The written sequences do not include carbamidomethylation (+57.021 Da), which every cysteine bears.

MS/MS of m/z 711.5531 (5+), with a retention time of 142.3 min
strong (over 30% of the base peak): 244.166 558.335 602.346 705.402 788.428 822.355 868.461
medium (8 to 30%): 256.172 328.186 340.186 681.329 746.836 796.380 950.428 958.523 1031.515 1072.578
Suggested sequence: VRYECNKPLELFGQVEVMCENGIWTEKPK
Reliability: high
Also possible: nothing close
Elemental formula: C157H245N41O47S3 | Calculated monoisotopic mass: 3552.7204 Da | Backbone bonds with an ion: 11 of 28 | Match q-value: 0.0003 | Precursor neutral mass: 3552.729 Da | Order not fixed by the main ion series: V1-R2, Y3-N6, P8-E16, C19-E20, G22-I23, T25-K27, P28-K29
Peaks accounted for:
y2+: 244.166
b2+: 256.172
internal VEV: 328.186
internal PLE: 340.186
y5+: 602.346
y11++: 681.329
y12++: 746.836
y6+: 788.428
y13++: 796.380
b6+: 822.355
b7+: 950.428
y8+: 958.523
b17++: 1031.515
y9+: 1072.578

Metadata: Protease for the digest: trypsin. The peptides were measured on Q Exactive Plus.